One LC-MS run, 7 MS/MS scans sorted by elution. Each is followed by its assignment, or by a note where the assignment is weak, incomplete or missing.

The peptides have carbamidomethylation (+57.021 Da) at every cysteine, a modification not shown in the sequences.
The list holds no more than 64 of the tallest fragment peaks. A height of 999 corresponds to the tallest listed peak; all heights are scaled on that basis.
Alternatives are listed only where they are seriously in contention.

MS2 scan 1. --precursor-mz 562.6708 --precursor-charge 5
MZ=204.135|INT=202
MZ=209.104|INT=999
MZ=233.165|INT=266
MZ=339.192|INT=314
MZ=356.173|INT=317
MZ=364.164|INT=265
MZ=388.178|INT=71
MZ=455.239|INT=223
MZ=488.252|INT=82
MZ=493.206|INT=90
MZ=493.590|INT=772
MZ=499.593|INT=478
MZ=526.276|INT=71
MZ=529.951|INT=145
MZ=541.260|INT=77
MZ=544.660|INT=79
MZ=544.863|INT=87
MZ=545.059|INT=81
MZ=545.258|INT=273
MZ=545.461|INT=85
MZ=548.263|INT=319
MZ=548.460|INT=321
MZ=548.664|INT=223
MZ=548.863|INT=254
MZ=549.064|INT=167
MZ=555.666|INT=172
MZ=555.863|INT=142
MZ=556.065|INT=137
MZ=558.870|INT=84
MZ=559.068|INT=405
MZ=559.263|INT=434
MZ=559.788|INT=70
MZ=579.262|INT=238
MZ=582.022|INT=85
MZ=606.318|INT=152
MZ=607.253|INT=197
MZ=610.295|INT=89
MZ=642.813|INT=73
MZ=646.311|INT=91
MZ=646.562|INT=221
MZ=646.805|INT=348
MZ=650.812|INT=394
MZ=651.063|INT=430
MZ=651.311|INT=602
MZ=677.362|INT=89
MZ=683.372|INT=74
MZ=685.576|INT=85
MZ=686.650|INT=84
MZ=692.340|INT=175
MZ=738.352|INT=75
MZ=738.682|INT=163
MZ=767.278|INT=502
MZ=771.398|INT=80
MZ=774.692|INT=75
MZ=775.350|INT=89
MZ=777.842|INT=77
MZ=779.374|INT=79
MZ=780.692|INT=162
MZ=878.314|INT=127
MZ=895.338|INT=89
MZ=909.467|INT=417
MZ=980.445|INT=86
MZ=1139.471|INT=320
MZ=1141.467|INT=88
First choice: AHFIQHQRVHTGEKPFQCNECGK with an M+1 precursor, fairly confident, 90%
Monoisotopic mass: 2807.3133 Da
Measured neutral mass: 2808.318 Da (M+1 peak)
Interpreted peaks:
| m/z | ion |
|---|---|
| 204.135 | y2 |
| 364.164 | y3 |
| 493.206 | y4 |
| 607.253 | y5 |
| 767.278 | y6 |
| 895.338 | y7 |
| 1139.471 | y9 |
| 777.842 | y13²⁺ |
| 780.692 | y19³⁺ |
| 548.263 | y22⁵⁺ |
| 209.104 | b2 |
| 356.173 | b3 |
| 771.398 | b13²⁺ |
| 878.314 | y7-NH3 |
| 558.870 | precursor-H2O⁵⁺ |
| 559.068 | precursor-NH3⁵⁺ |
| 526.276 | internal HFIQ |
| 548.460 | y22⁵⁺ M+1 |
| 548.664 | y22⁵⁺ M+2 |
| 548.863 | y22⁵⁺ M+3 |

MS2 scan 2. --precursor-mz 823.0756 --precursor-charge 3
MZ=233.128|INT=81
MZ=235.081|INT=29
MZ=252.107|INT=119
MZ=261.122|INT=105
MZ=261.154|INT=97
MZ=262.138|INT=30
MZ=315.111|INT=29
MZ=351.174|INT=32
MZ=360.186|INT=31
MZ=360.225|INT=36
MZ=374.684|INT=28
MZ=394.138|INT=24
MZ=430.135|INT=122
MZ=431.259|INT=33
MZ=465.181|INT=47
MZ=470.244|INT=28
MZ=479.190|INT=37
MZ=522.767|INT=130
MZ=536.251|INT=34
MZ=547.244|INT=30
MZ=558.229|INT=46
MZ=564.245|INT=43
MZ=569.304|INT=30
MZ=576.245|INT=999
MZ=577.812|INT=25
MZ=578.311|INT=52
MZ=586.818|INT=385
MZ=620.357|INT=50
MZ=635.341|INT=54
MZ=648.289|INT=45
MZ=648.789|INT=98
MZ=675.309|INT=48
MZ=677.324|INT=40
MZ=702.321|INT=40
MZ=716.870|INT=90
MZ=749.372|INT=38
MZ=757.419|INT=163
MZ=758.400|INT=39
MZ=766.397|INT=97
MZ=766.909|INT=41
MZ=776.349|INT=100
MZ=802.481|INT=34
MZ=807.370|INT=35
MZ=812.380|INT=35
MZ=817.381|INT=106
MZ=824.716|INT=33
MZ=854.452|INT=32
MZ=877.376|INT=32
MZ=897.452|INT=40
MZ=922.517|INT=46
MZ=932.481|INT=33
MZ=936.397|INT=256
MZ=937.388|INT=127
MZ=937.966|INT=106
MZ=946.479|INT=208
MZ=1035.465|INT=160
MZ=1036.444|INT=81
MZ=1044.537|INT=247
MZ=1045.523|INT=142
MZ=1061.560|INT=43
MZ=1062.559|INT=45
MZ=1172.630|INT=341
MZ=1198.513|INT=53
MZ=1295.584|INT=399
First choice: NHVRIHTGEKPYVCTVPGCDK, confident, 99%
Monoisotopic mass: 2466.1896 Da
Measured neutral mass: 2466.205 Da
Interpreted peaks:
| m/z | ion |
|---|---|
| 262.138 | y2 |
| 479.190 | y4 |
| 576.245 | y5 |
| 675.309 | y6 |
| 776.349 | y7 |
| 936.397 | y8 |
| 1035.465 | y9 |
| 1198.513 | y10 |
| 1295.584 | y11 |
| 648.289 | y11²⁺ |
| 252.107 | b2 |
| 351.174 | b3 |
| 620.357 | b5 |
| 757.419 | b6 |
| 1044.537 | b9 |
| 522.767 | b9²⁺ |
| 1172.630 | b10 |
| 586.818 | b10²⁺ |
| 635.341 | b11²⁺ |
| 716.870 | b12²⁺ |
| 766.397 | b13²⁺ |
| 946.479 | b16²⁺ |
| 558.229 | y5-H2O |
| 235.081 | b2-NH3 |
| 577.812 | b10-H2O²⁺ |
| 578.311 | b10-NH3²⁺ |
| 937.966 | b16-NH3²⁺ |
| 817.381 | precursor-NH3³⁺ |
| 233.128 | internal PY-CO |
| 261.122 | internal PY |
| 315.111 | internal PGC |
| 430.135 | internal PGCD |

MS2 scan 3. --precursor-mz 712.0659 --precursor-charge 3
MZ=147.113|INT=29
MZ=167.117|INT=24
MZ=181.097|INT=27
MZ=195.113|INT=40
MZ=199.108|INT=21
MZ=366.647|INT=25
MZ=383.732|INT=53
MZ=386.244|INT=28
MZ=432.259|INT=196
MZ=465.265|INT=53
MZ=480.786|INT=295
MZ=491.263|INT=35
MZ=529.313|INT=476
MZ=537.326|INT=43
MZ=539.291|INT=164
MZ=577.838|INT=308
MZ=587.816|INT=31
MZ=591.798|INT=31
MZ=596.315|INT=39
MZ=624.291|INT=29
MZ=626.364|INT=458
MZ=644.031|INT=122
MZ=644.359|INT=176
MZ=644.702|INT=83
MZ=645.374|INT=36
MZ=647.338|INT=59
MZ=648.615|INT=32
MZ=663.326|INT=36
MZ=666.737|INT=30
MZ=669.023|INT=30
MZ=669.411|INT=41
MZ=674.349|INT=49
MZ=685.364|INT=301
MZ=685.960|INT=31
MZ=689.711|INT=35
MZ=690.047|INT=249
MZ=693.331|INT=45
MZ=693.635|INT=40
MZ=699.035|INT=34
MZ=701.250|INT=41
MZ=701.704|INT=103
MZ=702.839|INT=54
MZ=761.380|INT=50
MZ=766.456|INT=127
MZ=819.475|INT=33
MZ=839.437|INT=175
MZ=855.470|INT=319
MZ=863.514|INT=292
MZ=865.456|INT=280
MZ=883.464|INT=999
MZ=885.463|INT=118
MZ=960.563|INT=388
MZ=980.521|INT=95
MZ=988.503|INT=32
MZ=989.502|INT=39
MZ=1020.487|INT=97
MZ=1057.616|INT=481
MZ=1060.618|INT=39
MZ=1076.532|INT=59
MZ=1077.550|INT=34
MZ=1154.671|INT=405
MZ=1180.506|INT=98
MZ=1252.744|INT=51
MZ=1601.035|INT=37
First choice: TRSAPTAPTPPPPPPPATPRK, fairly confident, 90%
Monoisotopic mass: 2133.1695 Da
Measured neutral mass: 2133.176 Da
Interpreted peaks:
| m/z | ion |
|---|---|
| 147.113 | y1 |
| 669.411 | y6 |
| 766.456 | y7 |
| 383.732 | y7²⁺ |
| 863.514 | y8 |
| 432.259 | y8²⁺ |
| 960.563 | y9 |
| 480.786 | y9²⁺ |
| 1057.616 | y10 |
| 529.313 | y10²⁺ |
| 1154.671 | y11 |
| 577.838 | y11²⁺ |
| 626.364 | y12²⁺ |
| 685.364 | b7 |
| 883.464 | b9 |
| 980.521 | b10 |
| 539.291 | b11²⁺ |
| 587.816 | b12²⁺ |
| 596.315 | b6-H2O |
| 865.456 | b9-H2O |
| 855.470 | a9 |
| 167.117 | internal PP-CO |
| 181.097 | internal PT-H2O |
| 195.113 | internal PP |
| 199.108 | internal PT |

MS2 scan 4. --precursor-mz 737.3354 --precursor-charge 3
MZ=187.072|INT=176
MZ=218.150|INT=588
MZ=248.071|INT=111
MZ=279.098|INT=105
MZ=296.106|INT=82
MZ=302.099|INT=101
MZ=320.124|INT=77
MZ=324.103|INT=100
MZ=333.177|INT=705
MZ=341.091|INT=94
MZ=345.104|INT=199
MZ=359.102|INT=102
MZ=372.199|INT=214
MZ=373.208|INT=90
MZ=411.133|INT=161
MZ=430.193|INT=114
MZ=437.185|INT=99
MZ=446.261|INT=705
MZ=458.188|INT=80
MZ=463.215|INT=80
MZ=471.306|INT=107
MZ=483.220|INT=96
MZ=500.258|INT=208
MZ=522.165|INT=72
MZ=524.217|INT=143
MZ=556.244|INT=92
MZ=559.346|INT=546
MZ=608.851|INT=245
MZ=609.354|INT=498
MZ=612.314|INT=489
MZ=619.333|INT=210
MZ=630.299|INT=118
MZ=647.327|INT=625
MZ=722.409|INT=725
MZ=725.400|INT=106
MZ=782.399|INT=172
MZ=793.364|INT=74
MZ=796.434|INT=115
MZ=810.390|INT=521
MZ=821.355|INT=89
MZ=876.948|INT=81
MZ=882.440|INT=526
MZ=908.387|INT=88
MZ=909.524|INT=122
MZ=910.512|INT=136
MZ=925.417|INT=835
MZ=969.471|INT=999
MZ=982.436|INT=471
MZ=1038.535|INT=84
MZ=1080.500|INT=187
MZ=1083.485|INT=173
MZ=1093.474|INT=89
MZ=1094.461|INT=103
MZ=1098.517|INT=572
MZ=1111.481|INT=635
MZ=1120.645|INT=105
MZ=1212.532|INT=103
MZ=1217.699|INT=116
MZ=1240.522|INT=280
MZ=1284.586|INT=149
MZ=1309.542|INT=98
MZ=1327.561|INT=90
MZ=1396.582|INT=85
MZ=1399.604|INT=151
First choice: NTRQFYDGEESCYIIDAK with an M+1 precursor, fairly confident, 90%
Monoisotopic mass: 2207.9793 Da
Measured neutral mass: 2208.984 Da (M+1 peak)
Interpreted peaks:
| m/z | ion |
|---|---|
| 218.150 | y2 |
| 333.177 | y3 |
| 446.261 | y4 |
| 559.346 | y5 |
| 722.409 | y6 |
| 882.440 | y7 |
| 969.471 | y8 |
| 1098.517 | y9 |
| 1284.586 | y11 |
| 1399.604 | y12 |
| 372.199 | b3 |
| 500.258 | b4 |
| 647.327 | b5 |
| 810.390 | b6 |
| 925.417 | b7 |
| 463.215 | b7²⁺ |
| 982.436 | b8 |
| 1111.481 | b9 |
| 556.244 | b9²⁺ |
| 1240.522 | b10 |
| 1327.561 | b11 |
| 1080.500 | y9-H2O |
| 630.299 | b5-NH3 |
| 793.364 | b6-NH3 |
| 908.387 | b7-NH3 |
| 1093.474 | b9-H2O |
| 1094.461 | b9-NH3 |
| 1309.542 | b11-H2O |
| 619.333 | a5 |
| 782.399 | a6 |
| 1083.485 | a9 |
| 1212.532 | a10 |
| 187.072 | internal GE |
| 248.071 | internal SC |
| 279.098 | internal YD |
| 296.106 | internal CY-CO |
| 302.099 | internal DGE |
| 324.103 | internal CY |
| 411.133 | internal SCY |
| 437.185 | internal CYI |
| 524.217 | internal SCYI |

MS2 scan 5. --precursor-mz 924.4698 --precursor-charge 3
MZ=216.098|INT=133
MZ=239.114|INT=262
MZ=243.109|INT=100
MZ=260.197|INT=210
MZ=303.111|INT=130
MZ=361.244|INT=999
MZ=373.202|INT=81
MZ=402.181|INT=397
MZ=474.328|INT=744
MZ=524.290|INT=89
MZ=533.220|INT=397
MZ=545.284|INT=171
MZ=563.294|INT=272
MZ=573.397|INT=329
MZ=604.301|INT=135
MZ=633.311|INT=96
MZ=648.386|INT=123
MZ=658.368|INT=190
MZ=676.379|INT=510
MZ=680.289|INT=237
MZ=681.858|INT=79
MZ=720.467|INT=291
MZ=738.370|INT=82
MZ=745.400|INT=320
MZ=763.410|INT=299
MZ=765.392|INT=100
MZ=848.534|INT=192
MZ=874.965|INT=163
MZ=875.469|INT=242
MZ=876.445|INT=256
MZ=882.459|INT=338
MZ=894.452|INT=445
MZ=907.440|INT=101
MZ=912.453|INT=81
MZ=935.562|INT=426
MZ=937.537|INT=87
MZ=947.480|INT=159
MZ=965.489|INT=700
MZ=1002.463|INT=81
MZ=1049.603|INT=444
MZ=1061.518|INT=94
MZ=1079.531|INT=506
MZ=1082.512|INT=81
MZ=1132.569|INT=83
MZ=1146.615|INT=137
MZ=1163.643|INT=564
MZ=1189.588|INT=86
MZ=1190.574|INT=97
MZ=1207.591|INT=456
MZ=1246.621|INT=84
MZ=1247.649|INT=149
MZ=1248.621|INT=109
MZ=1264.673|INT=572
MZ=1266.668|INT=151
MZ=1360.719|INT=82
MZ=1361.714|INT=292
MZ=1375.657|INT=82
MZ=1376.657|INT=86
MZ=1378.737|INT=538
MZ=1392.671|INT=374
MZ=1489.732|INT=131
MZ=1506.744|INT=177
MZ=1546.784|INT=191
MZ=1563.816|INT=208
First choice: HTGPGLLSMANQGQNTNNSQFVITLK with an M+1 precursor, fairly confident, 90%
Monoisotopic mass: 2769.3868 Da
Measured neutral mass: 2770.388 Da (M+1 peak)
Interpreted peaks:
| m/z | ion |
|---|---|
| 260.197 | y2 |
| 361.244 | y3 |
| 474.328 | y4 |
| 573.397 | y5 |
| 720.467 | y6 |
| 848.534 | y7 |
| 935.562 | y8 |
| 1049.603 | y9 |
| 1163.643 | y10 |
| 1378.737 | y12 |
| 1563.816 | y14 |
| 239.114 | b2 |
| 563.294 | b6 |
| 676.379 | b7 |
| 763.410 | b8 |
| 894.452 | b9 |
| 965.489 | b10 |
| 1079.531 | b11 |
| 1207.591 | b12 |
| 604.301 | b12²⁺ |
| 1392.671 | b14 |
| 1146.615 | y10-NH3 |
| 1360.719 | y12-H2O |
| 1361.714 | y12-NH3 |
| 1546.784 | y14-NH3 |
| 545.284 | b6-H2O |
| 658.368 | b7-H2O |
| 745.400 | b8-H2O |
| 373.202 | b8-H2O²⁺ |
| 876.445 | b9-H2O |
| 947.480 | b10-H2O |
| 1061.518 | b11-H2O |
| 1190.574 | b12-NH3 |
| 1375.657 | b14-NH3 |
| 648.386 | a7 |
| 216.098 | internal NT |
| 243.109 | internal NQ |
| 1376.657 | b14-NH3 M+1 |

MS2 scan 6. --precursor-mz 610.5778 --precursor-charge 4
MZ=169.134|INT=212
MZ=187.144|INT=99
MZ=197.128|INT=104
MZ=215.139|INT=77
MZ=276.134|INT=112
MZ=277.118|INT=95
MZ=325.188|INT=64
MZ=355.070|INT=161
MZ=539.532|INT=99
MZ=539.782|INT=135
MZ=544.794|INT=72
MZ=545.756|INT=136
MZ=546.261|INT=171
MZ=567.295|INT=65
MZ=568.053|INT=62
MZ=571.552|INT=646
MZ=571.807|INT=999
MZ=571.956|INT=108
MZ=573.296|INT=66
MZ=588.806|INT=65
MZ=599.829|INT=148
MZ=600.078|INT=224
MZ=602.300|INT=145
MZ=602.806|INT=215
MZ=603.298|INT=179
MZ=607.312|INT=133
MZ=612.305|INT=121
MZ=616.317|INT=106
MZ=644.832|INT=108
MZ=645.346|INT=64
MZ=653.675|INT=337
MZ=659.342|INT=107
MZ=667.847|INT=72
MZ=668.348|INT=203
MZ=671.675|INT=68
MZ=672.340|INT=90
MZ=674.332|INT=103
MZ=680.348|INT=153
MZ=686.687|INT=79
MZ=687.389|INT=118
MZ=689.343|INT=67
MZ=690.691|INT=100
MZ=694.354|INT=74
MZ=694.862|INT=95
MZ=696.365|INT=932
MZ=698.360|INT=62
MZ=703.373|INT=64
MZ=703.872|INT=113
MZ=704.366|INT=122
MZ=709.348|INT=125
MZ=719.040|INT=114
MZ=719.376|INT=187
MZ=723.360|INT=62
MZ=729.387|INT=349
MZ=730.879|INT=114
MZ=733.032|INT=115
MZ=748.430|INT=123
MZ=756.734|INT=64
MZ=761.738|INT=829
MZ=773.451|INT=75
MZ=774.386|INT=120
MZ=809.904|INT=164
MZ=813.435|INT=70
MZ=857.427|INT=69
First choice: [Carbamyl]-LPVQLQRAMAAEAEASREARAK, fairly confident, 90%
Monoisotopic mass: 2438.2812 Da
Measured neutral mass: 2438.282 Da
Interpreted peaks:
| m/z | ion |
|---|---|
| 544.794 | y10²⁺ |
| 644.832 | y12²⁺ |
| 680.348 | y13²⁺ |
| 573.296 | y16³⁺ |
| 653.675 | y18³⁺ |
| 696.365 | y19³⁺ |
| 729.387 | y20³⁺ |
| 761.738 | y21³⁺ |
| 571.552 | y21⁴⁺ |
| 689.343 | b19³⁺ |
| 667.847 | b12-NH3²⁺ |
| 703.373 | b13-NH3²⁺ |
| 325.188 | internal PVQ |
| 571.807 | y21⁴⁺ M+1 |

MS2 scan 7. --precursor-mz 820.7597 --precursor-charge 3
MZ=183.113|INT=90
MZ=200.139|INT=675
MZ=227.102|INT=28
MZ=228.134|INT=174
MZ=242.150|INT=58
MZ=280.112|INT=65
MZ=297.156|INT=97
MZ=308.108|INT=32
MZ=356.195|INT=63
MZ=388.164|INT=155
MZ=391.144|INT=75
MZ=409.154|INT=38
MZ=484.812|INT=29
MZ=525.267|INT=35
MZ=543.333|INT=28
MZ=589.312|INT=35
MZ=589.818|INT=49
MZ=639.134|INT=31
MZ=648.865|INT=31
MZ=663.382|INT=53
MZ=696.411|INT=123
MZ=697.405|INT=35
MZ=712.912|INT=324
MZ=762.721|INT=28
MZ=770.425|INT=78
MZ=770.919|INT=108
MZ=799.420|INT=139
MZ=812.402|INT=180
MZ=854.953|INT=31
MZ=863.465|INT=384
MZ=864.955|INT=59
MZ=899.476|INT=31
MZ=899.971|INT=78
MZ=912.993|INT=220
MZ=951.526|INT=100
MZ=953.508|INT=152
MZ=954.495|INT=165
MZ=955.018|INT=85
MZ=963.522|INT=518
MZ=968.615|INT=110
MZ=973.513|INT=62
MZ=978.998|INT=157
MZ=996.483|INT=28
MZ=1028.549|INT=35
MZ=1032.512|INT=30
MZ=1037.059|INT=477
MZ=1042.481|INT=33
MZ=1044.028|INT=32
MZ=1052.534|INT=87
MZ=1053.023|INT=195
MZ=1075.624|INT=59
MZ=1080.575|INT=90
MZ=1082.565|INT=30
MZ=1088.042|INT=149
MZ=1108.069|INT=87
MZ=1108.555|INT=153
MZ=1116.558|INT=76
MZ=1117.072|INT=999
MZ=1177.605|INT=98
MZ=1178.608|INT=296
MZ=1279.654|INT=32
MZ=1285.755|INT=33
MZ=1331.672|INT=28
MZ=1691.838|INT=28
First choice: NICFTVWDVGGQDRIRPLWK, tentative, 55% / NICFTVWDVGGQDKIRPLWR, tentative, 45%
Different peptides fit this precursor.
Measured neutral mass: 2459.257 Da
Interpreted peaks for the leading candidate:
| m/z | ion |
|---|---|
| 543.333 | y4 |
| 968.615 | y7 |
| 484.812 | y7²⁺ |
| 663.382 | y11²⁺ |
| 712.912 | y12²⁺ |
| 770.425 | y13²⁺ |
| 863.465 | y14²⁺ |
| 912.993 | y15²⁺ |
| 963.522 | y16²⁺ |
| 1037.059 | y17²⁺ |
| 1117.072 | y18²⁺ |
| 228.134 | b2 |
| 388.164 | b3 |
| 854.953 | y14-NH3²⁺ |
| 955.018 | y16-NH3²⁺ |
| 1028.549 | y17-NH3²⁺ |
| 1108.069 | y18-H2O²⁺ |
| 1108.555 | y18-NH3²⁺ |
| 200.139 | a2 |
| 280.112 | internal CF-CO |
| 308.108 | internal CF |
| 391.144 | internal CFT-H2O |
| 409.154 | internal CFT |

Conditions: This sample is of Homo sapiens origin. Sample conditions: strain: U2OS; treatment: untreated; time: 0 h; extract: His10-SUMO-2 conjugate purification (denaturing). Protease used: trypsin. The technique used to fragment the peptides was HCD.